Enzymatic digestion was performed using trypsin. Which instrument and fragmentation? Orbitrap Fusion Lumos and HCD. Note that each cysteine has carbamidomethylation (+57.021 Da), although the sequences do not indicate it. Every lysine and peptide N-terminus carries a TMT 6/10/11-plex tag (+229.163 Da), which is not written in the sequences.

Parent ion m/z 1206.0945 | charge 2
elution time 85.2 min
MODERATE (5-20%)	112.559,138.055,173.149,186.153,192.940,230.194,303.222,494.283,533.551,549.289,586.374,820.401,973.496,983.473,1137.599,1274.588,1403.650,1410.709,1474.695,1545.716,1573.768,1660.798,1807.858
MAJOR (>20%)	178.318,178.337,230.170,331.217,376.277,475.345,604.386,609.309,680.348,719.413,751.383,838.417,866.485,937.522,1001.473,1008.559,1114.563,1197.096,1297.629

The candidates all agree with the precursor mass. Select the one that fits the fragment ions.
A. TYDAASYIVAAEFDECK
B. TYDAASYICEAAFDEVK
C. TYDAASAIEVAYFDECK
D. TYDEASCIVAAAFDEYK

Option: B; peptide: TYDAASYICEAAFDEVK. Matches among the b and y ions: 13 for A, 23 for B, 9 for C and 4 for D.

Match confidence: very high, 99%
Fragment ions: 230.170 [cleaved tag], 303.222 [a1+], 331.217 [b1+], 376.277 [y1+], 475.345 [y2+], 494.283 [b2+], 586.374 [y3-H2O+], 604.386 [y3+], 609.309 [b3+], 680.348 [b4+], 719.413 [y4+], 751.383 [b5+], 820.401 [b6-H2O+], 838.417 [b6+], 866.485 [y5+], 937.522 [y6+], 983.473 [b7-H2O+], 1001.473 [b7+], 1008.559 [y7+], 1114.563 [b8+], 1137.599 [y8+], 1197.096 [precursor-H2O++], 1274.588 [b9+], 1297.629 [y9+], 1403.650 [b10+], 1410.709 [y10+], 1545.716 [b12+], 1573.768 [y11+], 1660.798 [y12+]